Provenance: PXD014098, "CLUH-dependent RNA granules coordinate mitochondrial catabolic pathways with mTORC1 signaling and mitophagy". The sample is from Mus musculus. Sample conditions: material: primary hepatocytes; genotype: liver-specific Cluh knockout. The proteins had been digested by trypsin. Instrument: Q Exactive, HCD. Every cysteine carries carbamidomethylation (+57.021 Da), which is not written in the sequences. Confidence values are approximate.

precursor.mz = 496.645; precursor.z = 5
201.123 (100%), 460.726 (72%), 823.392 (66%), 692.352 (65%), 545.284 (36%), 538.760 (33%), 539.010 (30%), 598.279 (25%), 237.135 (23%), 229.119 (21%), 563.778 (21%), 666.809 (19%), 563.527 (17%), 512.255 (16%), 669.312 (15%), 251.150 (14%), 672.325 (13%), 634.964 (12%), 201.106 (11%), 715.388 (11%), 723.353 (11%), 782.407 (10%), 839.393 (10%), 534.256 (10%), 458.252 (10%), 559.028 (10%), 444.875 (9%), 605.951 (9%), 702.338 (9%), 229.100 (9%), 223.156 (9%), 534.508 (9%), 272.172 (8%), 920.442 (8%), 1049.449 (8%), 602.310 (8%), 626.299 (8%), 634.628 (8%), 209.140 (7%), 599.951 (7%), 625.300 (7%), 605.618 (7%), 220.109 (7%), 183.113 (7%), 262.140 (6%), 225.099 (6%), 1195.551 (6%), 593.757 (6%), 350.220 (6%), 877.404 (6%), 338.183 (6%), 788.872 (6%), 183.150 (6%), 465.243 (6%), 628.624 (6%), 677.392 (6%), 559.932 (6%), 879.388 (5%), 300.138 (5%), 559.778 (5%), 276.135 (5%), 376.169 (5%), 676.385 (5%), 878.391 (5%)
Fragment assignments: 262.140 [y2 +DK] | 512.255 [y8²⁺] | 1195.551 [y10 +GD] | 598.279 [y10²⁺] | 666.809 [y11²⁺ +H] | 444.875 [y11³⁺] | 723.353 [y12²⁺ +L] | 788.872 [y13²⁺ +M] | 839.393 [y14²⁺ +T] | 559.932 [y14³⁺] | 605.618 [y15³⁺ +H] | 634.628 [y16³⁺ +S] | 672.325 [y17³⁺ +L] | 229.119 [b2 +DL] | 465.243 [b4 +VH] | 201.123 [a2] | 338.183 [internal-HLS] | 350.220 [internal-LVH] | 605.951 [y15³⁺ iso1] | 634.964 [y16³⁺ iso1]
Putative peptide: DLVHLSHTMLHGDGTNRWFDK
Assignment confidence: 0.99
Modifications: none; Formula: C109H163N33O32S; Intensity explained: 32%; Source protein: Carnitine O-palmitoyltransferase 2, mitochondrial (Cpt2, P52825); Residues: 334-354; Residues whose order the peaks leave open: D1-L2, V3-H4, G12-D13, G14-F19, D20-K21
Probable co-eluting peptide: APMFSWPR, charge 2, m/z 496.25; its peaks: 272.172 [y2] | 300.138 [b3] | 458.252 [y3] | 545.284 [y4] | 692.352 [y5] | 823.392 [y6] | 920.442 [y7]